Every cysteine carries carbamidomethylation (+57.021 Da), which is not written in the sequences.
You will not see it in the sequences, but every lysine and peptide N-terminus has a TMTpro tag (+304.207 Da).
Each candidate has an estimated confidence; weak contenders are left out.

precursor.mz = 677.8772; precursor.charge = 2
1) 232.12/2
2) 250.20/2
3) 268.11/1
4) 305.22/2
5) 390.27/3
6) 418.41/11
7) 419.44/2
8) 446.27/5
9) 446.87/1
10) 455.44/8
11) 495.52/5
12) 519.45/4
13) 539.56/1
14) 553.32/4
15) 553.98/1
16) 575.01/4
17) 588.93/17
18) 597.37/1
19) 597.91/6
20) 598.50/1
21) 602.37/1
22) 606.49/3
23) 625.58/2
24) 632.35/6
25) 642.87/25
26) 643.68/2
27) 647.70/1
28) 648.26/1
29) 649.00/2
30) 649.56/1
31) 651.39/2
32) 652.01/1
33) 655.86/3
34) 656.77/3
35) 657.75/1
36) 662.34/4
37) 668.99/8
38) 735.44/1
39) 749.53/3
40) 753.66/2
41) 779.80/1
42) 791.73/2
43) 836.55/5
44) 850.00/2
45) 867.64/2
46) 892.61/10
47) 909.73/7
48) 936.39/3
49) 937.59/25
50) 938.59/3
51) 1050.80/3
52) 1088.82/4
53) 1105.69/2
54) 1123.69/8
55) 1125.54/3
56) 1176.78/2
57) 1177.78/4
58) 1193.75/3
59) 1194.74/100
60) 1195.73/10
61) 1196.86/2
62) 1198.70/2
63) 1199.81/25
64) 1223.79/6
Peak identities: 250.20 is y2 | 418.41 is b1 | 419.44 is b1 13C | 446.27 is y4 | 455.44 is b5(2+) | 519.45 is b2 | 588.93 is b8(2+) | 606.49 is b3 | 668.99 is prec-H2O(2+) | 749.53 is y6 | 753.66 is b4 | 836.55 is y7 | 892.61 is b5-NH3 | 909.73 is b5 | 937.59 is y8 | 938.59 is y8 13C | 1088.82 is b7-NH3 | 1105.69 is b7 | 1176.78 is b8
Call: LTSFRPVAC, confident
Chemical formula: C54[13C]7H100N14[15N]2O16S
Calculated mass: 1353.7399 Da
Mass error: -0.1 ppm
Cleavages seen: 7 of 8
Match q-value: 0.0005
From protein: Beta-crystallin A4 (Cryba4, Q9JJV0)
Taxon: Mus musculus
Specificity: one end was not made by the enzyme
Residues whose order the peaks leave open: P6-V7

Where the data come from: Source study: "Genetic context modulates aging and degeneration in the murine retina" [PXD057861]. The sample material stems from Mus musculus. The proteins had been digested by trypsin. Mass spectrometer: Orbitrap Eclipse. Fragmentation method: CID. The fragment scans are low resolution (about ±0.5 m/z).